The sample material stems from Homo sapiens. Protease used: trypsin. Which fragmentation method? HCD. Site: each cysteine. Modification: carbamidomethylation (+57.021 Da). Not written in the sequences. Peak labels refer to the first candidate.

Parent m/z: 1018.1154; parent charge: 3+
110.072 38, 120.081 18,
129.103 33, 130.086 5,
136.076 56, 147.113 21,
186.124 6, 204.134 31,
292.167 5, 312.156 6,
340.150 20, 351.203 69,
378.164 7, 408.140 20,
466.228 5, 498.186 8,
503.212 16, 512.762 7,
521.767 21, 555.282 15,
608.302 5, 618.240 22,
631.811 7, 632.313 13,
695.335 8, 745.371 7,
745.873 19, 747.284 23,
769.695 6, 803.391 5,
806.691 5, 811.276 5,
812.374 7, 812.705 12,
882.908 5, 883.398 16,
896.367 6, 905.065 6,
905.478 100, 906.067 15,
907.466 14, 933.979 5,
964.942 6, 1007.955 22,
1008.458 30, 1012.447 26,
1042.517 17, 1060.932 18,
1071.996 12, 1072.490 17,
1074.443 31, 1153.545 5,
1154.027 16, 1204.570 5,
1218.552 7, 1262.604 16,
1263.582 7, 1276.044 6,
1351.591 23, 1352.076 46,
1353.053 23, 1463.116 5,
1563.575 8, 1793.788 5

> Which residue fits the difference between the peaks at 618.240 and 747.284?
The gap equals 129.044 and corresponds to glutamate (E), which has a residue mass of 129.043.

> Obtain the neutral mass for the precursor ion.
3051.324 Da; that is (m/z − 1.00728) times 3.

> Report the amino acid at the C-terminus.
K, that is, lysine.

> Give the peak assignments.
147.113 y1 +K | 204.134 y2 +G | 351.203 y3 +F | 466.228 y4 +D | 608.302 y6 +AA | 695.335 y7 +S | 905.478 y9 +PL | 1042.517 y10 +H | 521.767 y10(2+) | 1262.604 y12 +GY | 631.811 y12(2+) | 745.371 y14(2+) +NL | 882.908 y16(2+) +CD | 1007.955 y18(2+) +SY | 1071.996 y19(2+) +K | 1153.545 y20(2+) +Y | 905.065 y23(3+) +YDE | 340.150 b3 +[-17.0265]-QEV | 503.212 b4 +Y | 618.240 b5 +D | 747.284 b6 +E | 1563.575 b12 | 1074.443 b17(2+) | 1351.591 b23(2+) | 129.103 y1-H2O | 130.086 y1-NH3 | 186.124 y2-H2O | 512.762 y10-H2O(2+) | 312.156 a3 | 1012.447 parent-NH3(3+) | 292.167 int(YK) | 378.164 int(VYD) | 408.140 int(YDE) | 110.072 imm. H | 120.081 imm. F | 136.076 imm. Y | 1008.458 y18(2+) M+1 | 1072.490 y19(2+) M+1

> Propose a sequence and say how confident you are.
[-17.0265]-QEVYDEYKSYCDNLGYHPLSAADFGK
Certainty: high, 99%